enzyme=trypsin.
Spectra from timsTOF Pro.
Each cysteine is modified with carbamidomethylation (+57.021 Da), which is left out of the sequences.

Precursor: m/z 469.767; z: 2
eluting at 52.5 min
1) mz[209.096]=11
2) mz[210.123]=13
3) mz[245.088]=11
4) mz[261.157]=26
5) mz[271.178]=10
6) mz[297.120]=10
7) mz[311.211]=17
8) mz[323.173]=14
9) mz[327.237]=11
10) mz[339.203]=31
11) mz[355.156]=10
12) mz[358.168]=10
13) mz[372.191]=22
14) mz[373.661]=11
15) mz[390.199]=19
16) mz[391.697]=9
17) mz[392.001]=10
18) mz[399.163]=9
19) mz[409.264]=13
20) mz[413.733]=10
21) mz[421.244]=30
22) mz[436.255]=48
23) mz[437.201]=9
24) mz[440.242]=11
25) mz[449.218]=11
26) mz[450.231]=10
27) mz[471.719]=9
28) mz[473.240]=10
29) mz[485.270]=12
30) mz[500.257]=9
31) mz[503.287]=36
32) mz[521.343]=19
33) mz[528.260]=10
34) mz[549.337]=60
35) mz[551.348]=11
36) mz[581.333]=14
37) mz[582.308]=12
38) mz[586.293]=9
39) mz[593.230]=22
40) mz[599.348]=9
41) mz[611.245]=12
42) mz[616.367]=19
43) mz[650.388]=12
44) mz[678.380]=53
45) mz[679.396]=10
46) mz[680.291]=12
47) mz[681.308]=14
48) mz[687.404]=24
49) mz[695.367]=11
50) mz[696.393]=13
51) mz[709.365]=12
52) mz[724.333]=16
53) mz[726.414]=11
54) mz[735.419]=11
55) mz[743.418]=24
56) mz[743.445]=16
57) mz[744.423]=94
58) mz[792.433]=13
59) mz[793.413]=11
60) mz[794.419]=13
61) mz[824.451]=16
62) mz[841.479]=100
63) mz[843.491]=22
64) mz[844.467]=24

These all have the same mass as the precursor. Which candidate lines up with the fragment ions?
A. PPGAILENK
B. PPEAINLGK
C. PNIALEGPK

A. Matched b and y ions per candidate: 13 for A, 4 for B and 4 for C.

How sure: 99%
Fragment assignments: y2 261.16, b4 323.17, int(PGAI) 339.20, y3-H2O 372.19, y3 390.20, y8(2+) 421.24, b5 436.26, y4-H2O 485.27, y4 503.29, a6 521.34, b6 549.34, int(PGAILE) 581.33, y5-NH3 599.35, y5 616.37, a7 650.39, b7 678.38, y6 687.40, y7-H2O 726.41, y7 744.42, b8 792.43, y8-NH3 824.45, y8 841.48